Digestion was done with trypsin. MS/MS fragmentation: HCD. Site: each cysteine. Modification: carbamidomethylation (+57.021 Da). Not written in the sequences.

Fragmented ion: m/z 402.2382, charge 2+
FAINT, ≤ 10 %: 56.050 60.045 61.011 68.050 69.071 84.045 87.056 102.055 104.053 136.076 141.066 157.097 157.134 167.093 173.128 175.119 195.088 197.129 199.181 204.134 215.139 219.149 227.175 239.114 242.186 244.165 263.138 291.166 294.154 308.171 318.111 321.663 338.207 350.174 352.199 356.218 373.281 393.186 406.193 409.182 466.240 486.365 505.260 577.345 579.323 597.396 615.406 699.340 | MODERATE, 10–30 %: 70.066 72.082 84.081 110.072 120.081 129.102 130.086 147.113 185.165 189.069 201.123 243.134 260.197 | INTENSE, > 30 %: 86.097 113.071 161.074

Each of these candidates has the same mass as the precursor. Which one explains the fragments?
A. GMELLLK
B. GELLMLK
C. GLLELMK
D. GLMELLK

Option A.

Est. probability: 99%
Fragment assignments: [(84.045, "imm(E-H2O)"), (84.081, "imm(K-NH3)"), (86.097, "imm(L/I)"), (102.055, "imm(E)"), (104.053, "imm(M)"), (129.102, "y1-H2O"), (130.086, "y1-NH3"), (147.113, "y1"), (161.074, "a2"), (189.069, "b2"), (242.186, "y2-H2O"), (260.197, "y2"), (318.111, "b3"), (338.207, "internal ELL-H2O"), (356.218, "internal ELL"), (373.281, "y3"), (486.365, "y4"), (597.396, "y5-H2O"), (615.406, "y5")]
Probably mixed in: THINLIVIGHVDSGK [z=4] - y2 204.134, b2 239.114, y3 291.166, b3 352.199, y4 406.193, b4 466.240, y5 505.260, b5 579.323, y7 699.340